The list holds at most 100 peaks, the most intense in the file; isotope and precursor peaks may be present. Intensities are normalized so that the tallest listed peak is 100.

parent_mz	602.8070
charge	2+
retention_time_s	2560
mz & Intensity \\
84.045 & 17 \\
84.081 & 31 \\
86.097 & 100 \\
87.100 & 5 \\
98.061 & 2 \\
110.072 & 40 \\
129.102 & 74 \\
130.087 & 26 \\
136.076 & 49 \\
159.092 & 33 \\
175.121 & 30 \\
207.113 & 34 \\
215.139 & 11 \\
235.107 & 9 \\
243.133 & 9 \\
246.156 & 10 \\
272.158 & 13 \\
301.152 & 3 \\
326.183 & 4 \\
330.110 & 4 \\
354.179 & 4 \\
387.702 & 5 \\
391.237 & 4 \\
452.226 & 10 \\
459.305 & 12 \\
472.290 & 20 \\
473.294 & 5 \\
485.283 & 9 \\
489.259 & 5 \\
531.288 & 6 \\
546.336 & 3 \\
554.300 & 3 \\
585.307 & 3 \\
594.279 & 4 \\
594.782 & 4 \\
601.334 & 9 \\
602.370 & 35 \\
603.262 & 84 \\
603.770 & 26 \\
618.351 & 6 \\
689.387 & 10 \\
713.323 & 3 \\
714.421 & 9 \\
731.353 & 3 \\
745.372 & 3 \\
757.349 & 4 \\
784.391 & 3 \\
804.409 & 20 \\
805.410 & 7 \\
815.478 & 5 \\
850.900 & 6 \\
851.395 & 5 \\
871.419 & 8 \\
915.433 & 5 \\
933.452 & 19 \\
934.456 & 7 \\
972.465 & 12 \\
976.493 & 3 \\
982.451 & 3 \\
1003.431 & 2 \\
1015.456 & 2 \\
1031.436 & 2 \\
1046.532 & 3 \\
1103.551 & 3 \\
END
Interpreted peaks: 618.351 is y(5), 689.387 is y(6) +A, 804.409 is y(7) +D, 933.452 is y(8) +E, 1046.532 is y(9) +L, 1103.551 is y(10) +G, 272.158 is b(3) +TGL, 129.102 is y(1)-H2O, 130.087 is y(1)-NH3, 915.433 is y(8)-H2O, 84.045 is immonium E-H2O, 84.081 is immonium K-NH3, 86.097 is immonium L/I, 87.100 is immonium L/I iso1, 805.410 is y(7) iso1, 934.456 is y(8) iso1
First choice: TGLEDATEQIK [99%]
Molecular formula: C50H85N13O21 | Calculated mass: 1203.5983 Da | Precursor error: +1.0 ppm | Share of listed intensity explained: 38% | From protein: PMS1 homolog 1, mismatch repair system component (Pms1, Q8K119) | Position in protein: 583-593
Likely co-fragmented peptide: AYTSETYLMK (2+), giving 235.107 is b(2), 391.237 is y(3), 554.300 is y(4), 784.391 is y(6), 871.419 is y(7), 972.465 is y(8)

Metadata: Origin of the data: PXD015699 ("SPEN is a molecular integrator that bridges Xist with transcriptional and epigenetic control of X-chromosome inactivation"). Sample origin: Mus musculus. Proteins were proteolysed with trypsin. Spectra were acquired by HCD fragmentation; the instrument was Q Exactive HF-X.